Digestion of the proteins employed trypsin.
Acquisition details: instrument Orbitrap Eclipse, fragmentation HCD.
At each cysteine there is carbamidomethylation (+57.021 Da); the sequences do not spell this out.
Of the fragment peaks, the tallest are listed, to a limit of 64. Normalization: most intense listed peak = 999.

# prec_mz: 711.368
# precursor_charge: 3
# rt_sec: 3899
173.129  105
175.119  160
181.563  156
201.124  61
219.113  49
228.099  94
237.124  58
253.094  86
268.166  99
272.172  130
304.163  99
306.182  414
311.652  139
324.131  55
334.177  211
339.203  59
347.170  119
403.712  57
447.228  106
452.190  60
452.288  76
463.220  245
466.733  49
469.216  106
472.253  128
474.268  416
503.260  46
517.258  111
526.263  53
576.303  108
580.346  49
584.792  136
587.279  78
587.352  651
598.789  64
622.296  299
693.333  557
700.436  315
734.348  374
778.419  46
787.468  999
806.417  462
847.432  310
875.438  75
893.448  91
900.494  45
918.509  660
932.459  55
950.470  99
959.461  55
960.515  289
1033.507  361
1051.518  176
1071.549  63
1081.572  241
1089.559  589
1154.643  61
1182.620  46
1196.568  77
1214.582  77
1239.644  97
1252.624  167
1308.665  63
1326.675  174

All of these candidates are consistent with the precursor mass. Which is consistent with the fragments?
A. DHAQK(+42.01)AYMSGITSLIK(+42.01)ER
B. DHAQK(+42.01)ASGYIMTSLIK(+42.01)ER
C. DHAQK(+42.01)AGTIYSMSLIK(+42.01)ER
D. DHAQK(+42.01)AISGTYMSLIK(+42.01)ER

Option D: DHAQK(+42.01)AISGTYMSLIK(+42.01)ER.

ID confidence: 90%
Peak assignments:
* 787.47 = y6
* 918.51 = y7
* 587.35 = y4
* 693.33 = b6
* 806.42 = b7
* 474.27 = y3
* 1033.51 = b10-H2O
* 700.44 = y5
* 622.30 = b5
* 1081.57 = y8
* 1051.52 = b10
* 1326.68 = y11
* 175.12 = y1
* 311.65 = b5 2+
* 347.17 = b6 2+
* 517.26 = b10-H2O 2+
* 447.23 = b8 2+
* 173.13 = internal IS-CO
* 304.16 = y2
* 950.47 = b9
* 1239.64 = y10
* 893.45 = b8
* 253.09 = b2
* 1196.57 = b11-H2O
* 1214.58 = b11
* 875.44 = b8-H2O
* 598.79 = b11-H2O 2+
* 1308.67 = y11-H2O
* 201.12 = internal IS
* 452.19 = b4
* 403.71 = b7 2+
* 932.46 = b9-H2O
* 324.13 = b3
* 526.26 = b10 2+
* 466.73 = b9-H2O 2+
* 778.42 = a7
* 1182.62 = y9
* 900.49 = y7-H2O